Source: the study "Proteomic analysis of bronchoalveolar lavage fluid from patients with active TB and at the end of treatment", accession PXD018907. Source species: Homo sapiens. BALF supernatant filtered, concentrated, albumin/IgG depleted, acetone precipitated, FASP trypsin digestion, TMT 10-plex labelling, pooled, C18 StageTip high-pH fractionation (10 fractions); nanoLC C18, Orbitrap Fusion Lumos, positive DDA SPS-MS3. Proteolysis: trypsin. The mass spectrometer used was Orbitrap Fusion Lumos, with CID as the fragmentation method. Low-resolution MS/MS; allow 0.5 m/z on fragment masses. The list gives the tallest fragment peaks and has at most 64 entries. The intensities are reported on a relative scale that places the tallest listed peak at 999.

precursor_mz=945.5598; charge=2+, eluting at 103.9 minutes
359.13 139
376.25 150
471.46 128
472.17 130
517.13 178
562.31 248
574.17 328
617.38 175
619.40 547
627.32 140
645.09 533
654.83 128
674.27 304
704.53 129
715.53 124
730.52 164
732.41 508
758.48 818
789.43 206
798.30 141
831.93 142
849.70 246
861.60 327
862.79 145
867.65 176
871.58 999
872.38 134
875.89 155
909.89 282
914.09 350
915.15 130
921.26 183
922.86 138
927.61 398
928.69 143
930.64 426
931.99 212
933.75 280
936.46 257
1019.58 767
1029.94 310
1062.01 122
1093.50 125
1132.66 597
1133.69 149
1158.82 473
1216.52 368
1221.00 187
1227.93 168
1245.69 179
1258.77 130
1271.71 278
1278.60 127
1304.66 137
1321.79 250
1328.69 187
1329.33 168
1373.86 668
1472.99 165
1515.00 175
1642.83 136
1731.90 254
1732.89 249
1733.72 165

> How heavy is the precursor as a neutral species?
1889.105 Da. Working: subtract the proton mass 1.00728 from the m/z, then multiply by 2.

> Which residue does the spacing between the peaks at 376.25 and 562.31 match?
A residue mass of 186.08, that of tryptophan (W), matches the observed gap of 186.06.

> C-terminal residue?
That is lysine (K).

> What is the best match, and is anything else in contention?
[+229.1629]-STVGALLASELGWK[+229.1629], probability 99%

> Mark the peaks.
m/z 376.25: y1+
m/z 517.13: b3+
m/z 562.31: y2+
m/z 574.17: b4+
m/z 617.38: a5+
m/z 619.40: y3+
m/z 627.32: b5-H2O+
m/z 645.09: b5+
m/z 715.53: y4-NH3+
m/z 730.52: a6+
m/z 732.41: y4+
m/z 758.48: b6+
m/z 861.60: y5+
m/z 862.79: y5+ isotope
m/z 871.58: b7+
m/z 936.46: precursor-H2O++
m/z 1019.58: y7+
m/z 1132.66: y8+
m/z 1133.69: y8+ isotope
m/z 1158.82: b10+
m/z 1245.69: y9+
m/z 1271.71: b11+
m/z 1328.69: b12+
m/z 1373.86: y11+
m/z 1472.99: y12+
m/z 1515.00: b13+

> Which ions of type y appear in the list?
y1, y2, y3, y4, y5, y7, y8, y9, y11 and y12.

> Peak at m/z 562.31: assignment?
Ion: y2+. m/z: 562.31. Corresponds to the last 2 residues (WK), charge 1+.

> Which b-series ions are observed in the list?
b3, b4, b5, b6, b7, b10, b11, b12 and b13.

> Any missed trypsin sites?
Zero missed sites.